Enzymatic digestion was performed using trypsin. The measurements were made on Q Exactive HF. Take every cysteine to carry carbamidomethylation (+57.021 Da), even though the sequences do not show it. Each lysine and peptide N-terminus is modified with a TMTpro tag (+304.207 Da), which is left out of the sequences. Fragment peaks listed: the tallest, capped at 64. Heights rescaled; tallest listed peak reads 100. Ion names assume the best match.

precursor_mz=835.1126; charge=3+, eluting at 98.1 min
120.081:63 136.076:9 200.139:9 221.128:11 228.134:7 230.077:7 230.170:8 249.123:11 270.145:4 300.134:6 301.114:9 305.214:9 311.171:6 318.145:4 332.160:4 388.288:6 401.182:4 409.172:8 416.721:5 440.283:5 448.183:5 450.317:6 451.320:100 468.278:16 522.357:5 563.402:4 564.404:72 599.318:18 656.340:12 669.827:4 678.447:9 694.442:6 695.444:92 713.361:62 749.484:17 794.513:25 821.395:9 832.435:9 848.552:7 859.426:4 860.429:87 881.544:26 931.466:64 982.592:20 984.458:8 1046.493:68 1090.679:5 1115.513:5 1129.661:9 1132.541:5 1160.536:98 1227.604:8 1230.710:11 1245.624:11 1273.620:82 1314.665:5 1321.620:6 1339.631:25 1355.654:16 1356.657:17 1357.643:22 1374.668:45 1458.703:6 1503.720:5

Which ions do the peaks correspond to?
y1 +K: 451.320
y2 +L: 564.404
y3 +M: 695.444
y4 +V: 794.513
y5 +S: 881.544
y6 +T: 982.592
y7 +F: 1129.661
y8 +T: 1230.710
b1 +Y: 468.278
b2 +M: 599.318
b3 +G: 656.340
b4 +G: 713.361
b5 +F: 860.429
b6 +A: 931.466
b7 +D: 1046.493
b8 +N: 1160.536
b9 +I: 1273.620
b10 +T: 1374.668
b10-H2O: 1356.657
b10-NH3: 1357.643
b11-H2O: 1503.720
a1: 440.283
a5: 832.435
a8: 1132.541
a9: 1245.624
int(NI-CO): 200.139
int(TF-CO): 221.128
int(NI): 228.134
int(DN): 230.077
int(TF): 249.123
int(ADN): 301.114
int(FADN): 448.183
F immonium: 120.081
Y immonium: 136.076
cleaved tag: 305.214

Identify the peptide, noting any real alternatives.
YMGGFADNITFTSVMLK
Estimated confidence: 99%

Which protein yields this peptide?
NADH dehydrogenase [ubiquinone] 1 beta subcomplex subunit 3 (Ndufb3, A0A8I5Y9A4), residues 63 to 79; the same sequence is also encoded elsewhere (other genes: 1).

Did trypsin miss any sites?
Count: 0.

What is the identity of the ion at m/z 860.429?
Assignment for m/z 860.429: b5, i.e. the first 5 residues (YMGGF), charge 1+.